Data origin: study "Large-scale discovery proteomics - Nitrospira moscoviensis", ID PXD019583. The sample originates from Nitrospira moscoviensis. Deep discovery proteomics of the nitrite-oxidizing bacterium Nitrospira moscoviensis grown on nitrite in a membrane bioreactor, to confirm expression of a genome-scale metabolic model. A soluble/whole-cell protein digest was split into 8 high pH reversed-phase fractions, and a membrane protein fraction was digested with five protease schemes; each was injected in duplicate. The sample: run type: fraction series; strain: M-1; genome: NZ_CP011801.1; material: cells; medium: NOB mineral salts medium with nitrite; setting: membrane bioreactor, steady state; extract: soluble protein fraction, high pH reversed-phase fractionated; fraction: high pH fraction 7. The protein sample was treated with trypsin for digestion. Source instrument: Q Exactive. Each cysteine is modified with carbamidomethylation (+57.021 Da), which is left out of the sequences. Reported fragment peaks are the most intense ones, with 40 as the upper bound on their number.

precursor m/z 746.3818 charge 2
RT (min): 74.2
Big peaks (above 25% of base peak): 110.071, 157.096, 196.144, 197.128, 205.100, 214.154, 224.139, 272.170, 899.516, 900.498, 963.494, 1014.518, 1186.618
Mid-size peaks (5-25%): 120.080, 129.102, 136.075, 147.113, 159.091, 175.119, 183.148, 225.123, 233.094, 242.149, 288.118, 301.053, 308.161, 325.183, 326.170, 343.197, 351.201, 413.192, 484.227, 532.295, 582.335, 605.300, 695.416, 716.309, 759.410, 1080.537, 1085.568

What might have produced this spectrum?
QLTADGFLNLM(+15.99)PR [near certain]

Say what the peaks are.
{"120.080": "imm(F)", "175.119": "y1", "214.154": "a2", "224.139": "b2-H2O", "225.123": "b2-NH3", "242.149": "b2", "272.170": "y2", "288.118": "int TAD", "325.183": "b3-H2O", "326.170": "b3-NH3", "343.197": "b3", "532.295": "y4", "582.335": "y5-CH4SO", "695.416": "y6-CH4SO", "759.410": "y6", "963.494": "y8", "1085.568": "y10-CH4SO", "1186.618": "y11-CH4SO"}

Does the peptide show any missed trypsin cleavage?
No.

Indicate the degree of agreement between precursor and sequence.
Against the calculated m/z of 746.3849, the error is -4.1 ppm.